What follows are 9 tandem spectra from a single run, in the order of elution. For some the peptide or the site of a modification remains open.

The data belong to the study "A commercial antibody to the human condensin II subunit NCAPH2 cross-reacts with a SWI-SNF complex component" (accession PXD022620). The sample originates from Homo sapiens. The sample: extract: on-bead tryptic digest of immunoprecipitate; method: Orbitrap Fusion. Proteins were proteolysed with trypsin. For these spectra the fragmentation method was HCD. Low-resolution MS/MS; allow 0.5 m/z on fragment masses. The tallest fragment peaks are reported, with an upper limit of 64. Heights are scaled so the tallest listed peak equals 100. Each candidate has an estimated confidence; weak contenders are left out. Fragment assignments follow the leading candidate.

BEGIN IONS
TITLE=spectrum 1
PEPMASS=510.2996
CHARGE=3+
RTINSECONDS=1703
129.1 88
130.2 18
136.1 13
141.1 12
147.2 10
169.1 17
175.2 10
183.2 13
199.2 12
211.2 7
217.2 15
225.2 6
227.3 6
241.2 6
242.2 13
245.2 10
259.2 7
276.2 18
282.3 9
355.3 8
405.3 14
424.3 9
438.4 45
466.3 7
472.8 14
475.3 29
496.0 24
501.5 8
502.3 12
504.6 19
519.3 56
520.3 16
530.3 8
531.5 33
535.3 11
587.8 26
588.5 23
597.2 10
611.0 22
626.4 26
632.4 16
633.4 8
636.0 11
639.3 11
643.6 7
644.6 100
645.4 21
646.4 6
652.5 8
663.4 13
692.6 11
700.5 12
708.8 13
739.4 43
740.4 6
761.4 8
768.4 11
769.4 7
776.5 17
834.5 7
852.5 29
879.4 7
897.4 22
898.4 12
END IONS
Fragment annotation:
y(11)^2+ 644.6
y(7)^2+ 438.4
y(9)^2+ 531.5
y(10)^2+ 587.8
y(8)^2+ 496.0
prec-H2O^3+ 504.6
y(12)^3+ 472.8
y(12)^2+ 708.8
b(2) 242.2
b(7) 768.4
b(10)^2+ 535.3
y(1) 175.2
y(6) 761.4
b(3) 355.3
b(7) iso1 769.4
b(2)-NH3 225.2
Suggested sequence: LKLIAN[Deamidated]NTTVERR
Confidence: likely, 75%
Next best: LKLIANN[Deamidated]TTVERR - long shot, 20%
Same sequence; the site is what is uncertain.
Protein's organism: Homo sapiens

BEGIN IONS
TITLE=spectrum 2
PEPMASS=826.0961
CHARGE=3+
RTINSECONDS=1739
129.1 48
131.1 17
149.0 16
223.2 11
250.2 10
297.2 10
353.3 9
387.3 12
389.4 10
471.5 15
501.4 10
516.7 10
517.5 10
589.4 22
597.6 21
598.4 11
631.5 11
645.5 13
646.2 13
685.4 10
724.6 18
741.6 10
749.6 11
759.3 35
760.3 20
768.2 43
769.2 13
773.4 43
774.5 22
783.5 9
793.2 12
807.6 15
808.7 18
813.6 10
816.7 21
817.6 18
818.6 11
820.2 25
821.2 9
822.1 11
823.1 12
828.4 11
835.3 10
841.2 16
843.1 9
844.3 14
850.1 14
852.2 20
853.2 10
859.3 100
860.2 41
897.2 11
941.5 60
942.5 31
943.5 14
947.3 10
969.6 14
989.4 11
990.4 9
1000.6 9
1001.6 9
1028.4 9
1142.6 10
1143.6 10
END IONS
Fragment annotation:
y(11) 941.5
y(1)-H2O 129.1
b(16)^2+ 768.2
y(9) 773.4
y(11) iso1 942.5
prec-H2O^3+ 820.2
y(9) iso1 774.5
y(7) 589.4
b(17)^2+ 816.7
b(18)^2+ 852.2
b(15)^2+ 724.6
y(11)^2+ or a(4) 471.5
b(17)-H2O^2+ 807.6
y(10) 844.3
y(9)^2+ 387.3
y(23)^2+ 989.4
y(14) 1142.6
b(10)^2+ 516.7
b(4)^2+ 250.2
b(3)-NH3 353.3
b(18)-H2O^2+ 843.1
y(12) or b(22)^2+ 1028.4
Suggested sequence: KLKEPGPPLASSQGGSPAPSPAGCGGK as its M+1 isotope
Confidence: very likely, 90%
Protein's organism: Homo sapiens

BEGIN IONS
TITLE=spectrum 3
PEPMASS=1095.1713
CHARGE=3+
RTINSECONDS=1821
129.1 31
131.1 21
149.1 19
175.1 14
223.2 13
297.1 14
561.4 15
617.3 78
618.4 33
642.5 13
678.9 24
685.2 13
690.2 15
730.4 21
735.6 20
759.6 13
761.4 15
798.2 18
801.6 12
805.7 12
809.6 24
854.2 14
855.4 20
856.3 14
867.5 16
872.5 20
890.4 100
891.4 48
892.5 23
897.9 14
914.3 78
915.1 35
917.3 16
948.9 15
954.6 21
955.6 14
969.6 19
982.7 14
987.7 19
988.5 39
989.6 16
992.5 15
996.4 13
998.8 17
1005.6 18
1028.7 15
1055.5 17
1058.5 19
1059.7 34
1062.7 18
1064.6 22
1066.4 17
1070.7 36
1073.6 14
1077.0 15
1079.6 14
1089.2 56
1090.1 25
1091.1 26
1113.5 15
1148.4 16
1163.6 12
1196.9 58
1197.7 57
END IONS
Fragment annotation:
b(8) 890.4
y(16)^2+ 914.3
y(5) 617.3
y(22)^2+ 1196.9
y(5) iso1 618.4
y(8) 954.6
y(6) 730.4
b(9) or b(28)-H2O^3+ 987.7
y(22)^3+ 798.2
y(9) 1055.5
y(21)^2+ 1148.4
y(7) 867.5
y(18)^2+ 1028.7
b(6) 690.2
b(5) 561.4
b(7) 761.4
y(8) iso1 955.6
y(1) 175.1
y(14)^2+ 801.6
Suggested sequence: KCEAEEAEPPAATQPQTSETQTSHLPESER as its M+2 isotope
Confidence: very likely, 85%
Next best: none of these - long shot, 15%
Protein's organism: Homo sapiens

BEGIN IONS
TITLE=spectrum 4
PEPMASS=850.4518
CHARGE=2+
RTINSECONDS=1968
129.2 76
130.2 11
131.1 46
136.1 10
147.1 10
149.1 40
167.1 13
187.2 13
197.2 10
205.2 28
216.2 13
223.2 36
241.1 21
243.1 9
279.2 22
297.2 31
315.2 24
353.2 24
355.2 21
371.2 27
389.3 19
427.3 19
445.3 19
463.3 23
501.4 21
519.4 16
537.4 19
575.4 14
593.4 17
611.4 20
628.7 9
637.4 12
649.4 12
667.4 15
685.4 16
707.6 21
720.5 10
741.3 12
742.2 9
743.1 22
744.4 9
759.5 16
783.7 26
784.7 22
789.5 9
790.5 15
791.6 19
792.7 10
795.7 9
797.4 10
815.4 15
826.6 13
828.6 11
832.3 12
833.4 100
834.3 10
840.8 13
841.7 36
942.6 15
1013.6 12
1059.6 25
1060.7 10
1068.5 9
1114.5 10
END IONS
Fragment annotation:
y(1)-H2O 129.2
b(3) 355.2
y(8) 942.6
prec-H2O^2+ 840.8
y(9) 1013.6
y(7) 828.6
y(10) 1114.5
imm(Y) 136.1
y(1) 147.1
Suggested sequence: KLIETTANMNSSYVK as its M+1 isotope
Confidence: very likely, 90%
Modified residues: none; Elemental formula: C73H123N19O25S; Intensity explained: 14%; Protein's organism: Homo sapiens

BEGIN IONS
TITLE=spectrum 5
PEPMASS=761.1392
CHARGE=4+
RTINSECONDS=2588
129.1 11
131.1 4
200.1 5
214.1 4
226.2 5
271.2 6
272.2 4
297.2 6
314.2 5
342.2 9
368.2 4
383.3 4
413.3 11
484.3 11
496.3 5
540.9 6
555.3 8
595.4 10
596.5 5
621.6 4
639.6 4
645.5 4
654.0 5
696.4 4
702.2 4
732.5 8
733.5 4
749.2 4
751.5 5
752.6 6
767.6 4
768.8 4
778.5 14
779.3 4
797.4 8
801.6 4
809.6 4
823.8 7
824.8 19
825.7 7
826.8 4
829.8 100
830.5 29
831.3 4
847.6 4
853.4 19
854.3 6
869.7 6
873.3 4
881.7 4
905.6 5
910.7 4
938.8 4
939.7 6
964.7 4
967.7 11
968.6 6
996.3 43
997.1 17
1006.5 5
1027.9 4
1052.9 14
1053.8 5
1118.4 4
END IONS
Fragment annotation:
y(26)^3+ 829.8
y(21)^2+ 996.3
y(27)^3+ 853.4
y(16)^2+ 824.8
y(22)^2+ 1052.9
a(11) or y(24)^3+ 778.5
y(20)^2+ 967.7
b(7) 484.3
b(6) 413.3
b(2) 129.1
y(5) 595.4
b(5) 342.2
y(6) 732.5
b(8) 555.3
b(4) 271.2
y(7) 869.7
b(3) 200.1
y(18)^2+ 910.7
y(6) iso1 733.5
Suggested sequence: GAAAAAAAPGPMLGGGGDGGGGLNSVHHHPLLPR as its M+1 isotope
Confidence: near certain, 98%
Modified residues: none; Elemental formula: C130H206N44O39S; Intensity explained: 56%; Protein's organism: Homo sapiens

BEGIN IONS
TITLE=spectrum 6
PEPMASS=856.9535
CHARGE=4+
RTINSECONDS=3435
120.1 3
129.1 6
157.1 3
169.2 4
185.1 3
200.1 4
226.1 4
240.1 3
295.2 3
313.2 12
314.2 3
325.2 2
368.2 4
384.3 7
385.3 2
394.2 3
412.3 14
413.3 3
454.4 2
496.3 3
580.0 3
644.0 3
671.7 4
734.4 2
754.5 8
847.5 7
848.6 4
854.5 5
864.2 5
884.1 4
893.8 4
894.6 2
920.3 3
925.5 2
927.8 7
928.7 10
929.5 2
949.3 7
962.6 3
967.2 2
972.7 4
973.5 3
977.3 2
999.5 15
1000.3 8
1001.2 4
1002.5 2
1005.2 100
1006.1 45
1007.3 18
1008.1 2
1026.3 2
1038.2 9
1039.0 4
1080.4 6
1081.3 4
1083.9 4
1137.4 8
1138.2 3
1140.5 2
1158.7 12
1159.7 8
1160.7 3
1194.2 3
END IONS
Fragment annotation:
b(18)^2+ 1005.2
b(4) 412.3
y(10) 1158.7
b(3) 313.2
y(27)^3+ 1038.2
y(10) iso1 1159.7
a(4) 384.3
y(7) 847.5
b(16)^2+ 884.1
y(7) iso1 848.6
imm(F) 120.1
b(2) 185.1
b(3)-H2O 295.2
b(4) iso1 413.3
y(8) 962.6
b(4)-H2O 394.2
y(6) 734.4
Suggested sequence: SPQVPAAQQMLNFPEKNKEKPVDLQNFGLR as its M+1 isotope
Confidence: likely, 80%
Next best: SPQVPAAQQMLNFPEKN[Deamidated]KEKPVDLQNFGLR - long shot, 10%; SPQVPAAQQMLN[Deamidated]FPEKNKEKPVDLQNFGLR - long shot, 5%
The extra dalton could be deamidation or an isotope peak.
Protein's organism: Homo sapiens

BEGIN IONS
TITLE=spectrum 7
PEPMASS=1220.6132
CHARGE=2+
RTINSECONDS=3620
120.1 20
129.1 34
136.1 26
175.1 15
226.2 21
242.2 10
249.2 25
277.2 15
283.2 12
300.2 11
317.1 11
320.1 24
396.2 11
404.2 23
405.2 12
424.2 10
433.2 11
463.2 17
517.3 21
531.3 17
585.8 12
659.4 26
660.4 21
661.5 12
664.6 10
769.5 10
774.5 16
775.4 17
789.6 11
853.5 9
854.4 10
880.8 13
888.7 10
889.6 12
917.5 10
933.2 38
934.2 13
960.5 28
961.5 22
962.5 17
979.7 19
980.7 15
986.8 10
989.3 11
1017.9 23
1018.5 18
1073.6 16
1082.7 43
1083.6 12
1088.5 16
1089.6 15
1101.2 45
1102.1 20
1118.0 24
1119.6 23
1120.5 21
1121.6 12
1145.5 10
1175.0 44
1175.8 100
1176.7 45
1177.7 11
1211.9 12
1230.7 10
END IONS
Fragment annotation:
y(10) 1175.8
y(10) iso1 1176.7
y(8) 960.5
y(6) 659.4
a(2) 249.2
y(8) iso1 961.5
y(5) 531.3
b(4) 463.2
y(7) 774.5
y(9) 1088.5
b(2) 277.2
y(1) 175.1
y(18)^2+ 989.3
y(3)-NH3 300.2
y(3) 317.1
y(15)^2+ 853.5
Suggested sequence: YIEGLSAESNSISKWDQTLAAR as its M+1 isotope
Confidence: toss-up, 45%
Next best: YIEGLSAESN[Deamidated]SISKWDQTLAAR - long shot, 30%; YIEGLSAESNSISKWDQ[Deamidated]TLAAR - long shot, 25%
The extra dalton could be deamidation or an isotope peak.
Protein's organism: Homo sapiens

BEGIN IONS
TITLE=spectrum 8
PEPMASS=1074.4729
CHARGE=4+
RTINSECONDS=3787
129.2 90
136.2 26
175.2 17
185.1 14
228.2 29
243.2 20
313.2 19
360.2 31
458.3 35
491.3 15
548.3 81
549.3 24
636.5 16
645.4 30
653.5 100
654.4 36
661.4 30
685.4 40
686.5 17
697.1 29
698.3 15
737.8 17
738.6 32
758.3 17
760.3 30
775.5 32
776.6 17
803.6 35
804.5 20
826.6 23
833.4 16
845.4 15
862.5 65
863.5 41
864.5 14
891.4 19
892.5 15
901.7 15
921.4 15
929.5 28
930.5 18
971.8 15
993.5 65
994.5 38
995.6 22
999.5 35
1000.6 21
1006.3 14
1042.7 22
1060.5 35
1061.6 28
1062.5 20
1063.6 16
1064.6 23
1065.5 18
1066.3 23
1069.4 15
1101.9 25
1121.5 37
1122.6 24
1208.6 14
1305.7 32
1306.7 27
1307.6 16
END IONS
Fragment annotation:
y(13)^2+ 653.5
y(5) 548.3
y(9) 993.5
y(8) 862.5
y(8) iso1 863.5
b(7) 685.4
y(9) iso1 994.5
y(11) 1121.5
b(10) 1060.5
b(15)^2+ 803.6
y(7) 775.5
y(13) 1305.7
y(3) 360.2
y(6) 661.4
b(12)^2+ 645.4
y(14)^2+ 697.1
b(2) 228.2
b(9) 929.5
y(13) iso1 1306.7
imm(Y) 136.2
y(5) iso1 549.3
y(11) iso1 1122.6
y(10) 1064.6
b(9) iso1 930.5
y(10) iso1 1065.5
b(7) iso1 686.5
y(1) 175.2
y(7) iso1 776.6
y(4) 491.3
y(8)-NH3 845.4
y(12) 1208.6
Suggested sequence: KVPGSSEPFMTQGQMPNSSMQDMYNQSPSGAMSNLGMGQR as its M+2 isotope
Confidence: very likely, 85%
Next best: none of these - long shot, 15%
Modified residues: none; Elemental formula: C175H278N52O62S6; Intensity explained: 58%; Protein's organism: Homo sapiens

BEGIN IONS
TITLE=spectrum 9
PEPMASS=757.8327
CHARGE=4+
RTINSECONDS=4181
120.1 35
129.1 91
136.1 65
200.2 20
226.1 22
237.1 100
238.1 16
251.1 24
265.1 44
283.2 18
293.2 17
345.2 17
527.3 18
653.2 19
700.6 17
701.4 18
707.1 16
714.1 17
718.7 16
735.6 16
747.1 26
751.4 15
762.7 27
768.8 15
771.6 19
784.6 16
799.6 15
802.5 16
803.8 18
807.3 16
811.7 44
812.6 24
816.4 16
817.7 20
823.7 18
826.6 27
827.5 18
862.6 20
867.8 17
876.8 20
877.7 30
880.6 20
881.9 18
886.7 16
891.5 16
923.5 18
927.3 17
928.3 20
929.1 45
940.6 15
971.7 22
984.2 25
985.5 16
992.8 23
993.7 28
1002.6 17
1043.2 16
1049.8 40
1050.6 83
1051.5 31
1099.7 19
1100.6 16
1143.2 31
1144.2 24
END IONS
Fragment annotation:
a(2) 237.1
imm(Y) 136.1
b(2) 265.1
y(13)^2+ or y(6) 811.7
y(17)^2+ 1049.8
y(19)^2+ 1143.2
y(19)^3+ 762.7
y(12)^2+ 747.1
y(15)^2+ 928.3
y(14)^2+ 876.8
y(18)^2+ 1099.7
y(17)^3+ 700.6
Suggested sequence: TYADYESVNECMEGVCKMYEEHLKR as its M+1 isotope
Confidence: very likely, 90%
Protein's organism: Homo sapiens